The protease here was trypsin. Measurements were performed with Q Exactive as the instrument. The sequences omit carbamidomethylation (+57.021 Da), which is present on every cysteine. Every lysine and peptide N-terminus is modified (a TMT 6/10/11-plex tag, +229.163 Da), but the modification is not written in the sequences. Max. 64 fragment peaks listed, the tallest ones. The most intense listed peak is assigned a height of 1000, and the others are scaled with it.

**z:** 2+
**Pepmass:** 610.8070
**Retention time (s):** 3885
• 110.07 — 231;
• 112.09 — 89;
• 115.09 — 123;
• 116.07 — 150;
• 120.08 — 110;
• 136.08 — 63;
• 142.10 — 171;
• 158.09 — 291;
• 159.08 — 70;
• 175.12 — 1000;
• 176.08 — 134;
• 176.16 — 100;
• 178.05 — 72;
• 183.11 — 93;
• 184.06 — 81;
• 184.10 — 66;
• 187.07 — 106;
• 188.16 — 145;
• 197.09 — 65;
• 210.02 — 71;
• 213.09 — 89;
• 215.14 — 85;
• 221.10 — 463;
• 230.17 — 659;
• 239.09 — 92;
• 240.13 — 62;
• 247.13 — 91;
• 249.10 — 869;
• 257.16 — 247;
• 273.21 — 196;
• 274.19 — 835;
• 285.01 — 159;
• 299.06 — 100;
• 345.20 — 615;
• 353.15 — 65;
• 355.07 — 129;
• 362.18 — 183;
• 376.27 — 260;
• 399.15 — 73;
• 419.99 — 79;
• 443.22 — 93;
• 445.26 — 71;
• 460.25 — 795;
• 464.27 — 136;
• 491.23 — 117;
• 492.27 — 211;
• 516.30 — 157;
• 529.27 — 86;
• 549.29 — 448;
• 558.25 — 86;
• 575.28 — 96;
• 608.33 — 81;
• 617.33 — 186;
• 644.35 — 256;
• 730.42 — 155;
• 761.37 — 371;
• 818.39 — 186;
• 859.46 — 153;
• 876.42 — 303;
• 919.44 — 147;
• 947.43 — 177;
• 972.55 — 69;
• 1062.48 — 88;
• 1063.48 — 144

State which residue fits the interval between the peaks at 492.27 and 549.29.
The gap amounts to 57.02; the matching residue is glycine (G) at residue mass 57.02.

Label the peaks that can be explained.
y1 +R (175.12), y2 +V (274.19), y4 +GE (460.25), y5 +N[Deamidated] (575.28), y8 +FGP (876.42), b1 +D (345.20), b2 +F (492.27), b3 +G (549.29), b5 +PN[Deamidated] (761.37), b6 +G (818.39), b7 +E (947.43), y1-NH3 (158.09), y2-NH3 (257.16), y4-NH3 (443.22), y5-NH3 (558.25), a2 (464.27), a7 (919.44), internal GE-CO (159.08), internal GE (187.07), internal PN[Deamidated] (213.09), internal PN[Deamidated]GE (399.15), Imm-R-NH3 (112.09), Imm-F (120.08), tag ion (230.17)

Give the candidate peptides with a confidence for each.
DFGPN[Deamidated]GEVR (secure)

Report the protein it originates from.
Protocadherin Fat 4 (FAT4, Q6V0I7), residues 1128 to 1136.

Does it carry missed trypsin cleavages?
No missed sites.

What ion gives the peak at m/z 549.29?
m/z 549.29 corresponds to b3, i.e. the first 3 residues (DFG), charge 1+.